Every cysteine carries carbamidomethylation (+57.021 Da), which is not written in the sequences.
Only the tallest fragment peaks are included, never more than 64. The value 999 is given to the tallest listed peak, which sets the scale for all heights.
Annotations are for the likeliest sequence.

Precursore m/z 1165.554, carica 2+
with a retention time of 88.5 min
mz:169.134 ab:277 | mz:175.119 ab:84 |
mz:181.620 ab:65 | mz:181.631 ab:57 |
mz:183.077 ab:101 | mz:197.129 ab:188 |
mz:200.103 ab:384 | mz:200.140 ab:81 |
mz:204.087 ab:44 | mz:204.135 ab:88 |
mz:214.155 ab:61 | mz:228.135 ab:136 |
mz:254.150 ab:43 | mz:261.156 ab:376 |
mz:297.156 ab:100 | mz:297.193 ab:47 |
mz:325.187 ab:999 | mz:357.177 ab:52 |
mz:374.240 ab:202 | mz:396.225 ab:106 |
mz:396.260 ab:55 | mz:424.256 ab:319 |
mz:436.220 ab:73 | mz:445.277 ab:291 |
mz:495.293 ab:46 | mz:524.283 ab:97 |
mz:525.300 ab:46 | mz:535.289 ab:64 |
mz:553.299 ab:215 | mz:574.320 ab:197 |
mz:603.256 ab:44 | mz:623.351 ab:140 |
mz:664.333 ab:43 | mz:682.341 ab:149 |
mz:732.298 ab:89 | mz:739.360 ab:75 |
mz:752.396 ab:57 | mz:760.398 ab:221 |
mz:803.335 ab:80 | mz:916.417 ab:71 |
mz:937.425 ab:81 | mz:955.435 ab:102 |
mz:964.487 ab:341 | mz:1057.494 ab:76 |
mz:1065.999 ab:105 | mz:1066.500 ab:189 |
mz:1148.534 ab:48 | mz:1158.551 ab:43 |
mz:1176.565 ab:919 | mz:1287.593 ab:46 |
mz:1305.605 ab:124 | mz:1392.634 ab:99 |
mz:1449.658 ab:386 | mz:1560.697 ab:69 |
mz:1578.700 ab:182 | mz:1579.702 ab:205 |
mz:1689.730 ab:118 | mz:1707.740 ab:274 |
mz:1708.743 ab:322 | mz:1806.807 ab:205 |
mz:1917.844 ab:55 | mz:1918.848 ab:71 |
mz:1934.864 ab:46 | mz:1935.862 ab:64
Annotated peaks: 325.187 (internal QPV), 1176.565 (y11), 1449.658 (y14), 200.103 (b2), 261.156 (y3), 964.487 (y9), 1708.743 (y16+i), 424.256 (internal PVQV), 445.277 (y5), 169.134 (internal PV-CO), 1707.740 (y16), 760.398 (y7), 553.299 (internal PVQVE), 1579.702 (y15+i), 1806.807 (y17), 374.240 (y4), 574.320 (y6), 1066.500 (y20(2+)+i), 197.129 (internal PV), 1578.700 (y15), 682.341 (internal PVQVEE), 623.351 (b6), 228.135 (internal VQ), 1305.605 (y12), 1689.730 (y16-H2O), 396.225 (b4), 1065.999 (y20(2+)), 183.077 (b2-NH3), 297.156 (b3), 1392.634 (y13), 524.283 (b5), 732.298 (internal PDGFWE), 204.135 (y2), 200.140 (internal VQ-CO), 1057.494 (y20-NH3(2+)), 1918.848 (y18-NH3+i), 1560.697 (y15-H2O), 1935.862 (y18+i), 752.396 (b7), 1917.844 (y18-NH3), 357.177 (internal QVE), 1934.864 (y18), 1287.593 (y12-H2O), 603.256 (internal PDGFW), 1158.551 (y11-H2O)
Potential peptides:
#1 AQPVQVEEGSEPDGFWEALGGK (prob. 0.99)
Formula: C103H152N26O36 | Backbone bonds with an ion: 17 of 21 | Observed mass: 2329.093 Da | Residues the ladder does not order: A1-Q2, P12-D13, G14-F15, G21-K22

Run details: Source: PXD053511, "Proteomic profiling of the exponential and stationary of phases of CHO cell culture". Source organism: Cricetulus griseus. Conditions of this sample: strain: CHO-K1GS (non-antibody producing); material: cell pellet; medium: CD FortiCHO with 4 mM L-glutamine; treatment: cycloheximide before harvest; dose: 100 µg/ml for 5 min; time: 96 h (exponential phase). Protein cleavage by trypsin. The mass spectrometer used was Orbitrap Eclipse, with HCD as the fragmentation method.